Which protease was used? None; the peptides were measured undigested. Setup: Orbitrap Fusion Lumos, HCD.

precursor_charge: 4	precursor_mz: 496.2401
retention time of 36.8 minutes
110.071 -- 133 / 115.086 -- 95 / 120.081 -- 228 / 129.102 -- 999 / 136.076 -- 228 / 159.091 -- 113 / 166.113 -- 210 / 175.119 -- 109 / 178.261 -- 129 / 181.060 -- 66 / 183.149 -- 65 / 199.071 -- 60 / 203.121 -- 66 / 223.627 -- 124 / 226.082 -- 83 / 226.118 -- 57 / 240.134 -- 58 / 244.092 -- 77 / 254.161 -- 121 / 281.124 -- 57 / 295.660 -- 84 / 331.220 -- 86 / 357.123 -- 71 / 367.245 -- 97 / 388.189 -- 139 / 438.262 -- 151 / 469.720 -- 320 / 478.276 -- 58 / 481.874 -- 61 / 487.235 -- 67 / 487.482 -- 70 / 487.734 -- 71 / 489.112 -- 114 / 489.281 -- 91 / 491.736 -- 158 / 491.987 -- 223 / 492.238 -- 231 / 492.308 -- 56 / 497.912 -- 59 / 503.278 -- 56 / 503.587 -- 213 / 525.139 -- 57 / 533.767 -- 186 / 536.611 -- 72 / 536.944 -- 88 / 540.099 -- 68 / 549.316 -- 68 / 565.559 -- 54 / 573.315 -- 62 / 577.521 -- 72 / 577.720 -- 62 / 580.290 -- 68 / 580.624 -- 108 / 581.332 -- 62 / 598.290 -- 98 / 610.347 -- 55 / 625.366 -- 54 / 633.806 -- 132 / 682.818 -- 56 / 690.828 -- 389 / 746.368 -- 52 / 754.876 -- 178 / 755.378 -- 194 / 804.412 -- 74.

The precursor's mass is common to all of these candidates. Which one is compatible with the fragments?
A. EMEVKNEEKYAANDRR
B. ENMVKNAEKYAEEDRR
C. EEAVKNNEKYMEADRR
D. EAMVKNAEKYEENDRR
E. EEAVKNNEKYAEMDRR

Option B: ENMVKNAEKYAEEDRR. Ion matches (b and y): 4 for A, 16 for B, 4 for C, 4 for D and 4 for E.

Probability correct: 99%
Annotated peaks: 136.076 is Y immonium; 166.113 is y2++; 175.119 is y1; 223.627 is y3++; 226.082 is b2-H2O; 244.092 is b2; 331.220 is y2; 357.123 is b3-H2O; 388.189 is y6++; 469.720 is y7++; 491.736 is precursor-H2O++++; 491.987 is precursor-NH3++++; 492.238 is precursor-NH3++++ 13C; 503.587 is y12+++; 533.767 is y8++; 536.611 is y13+++; 536.944 is y13+++ 13C; 580.290 is y14+++; 580.624 is y14+++ 13C; 598.290 is y9++; 633.806 is y10++; 690.828 is y11++; 746.368 is y12-NH3++; 754.876 is y12++; 755.378 is y12++ 13C; 804.412 is y13++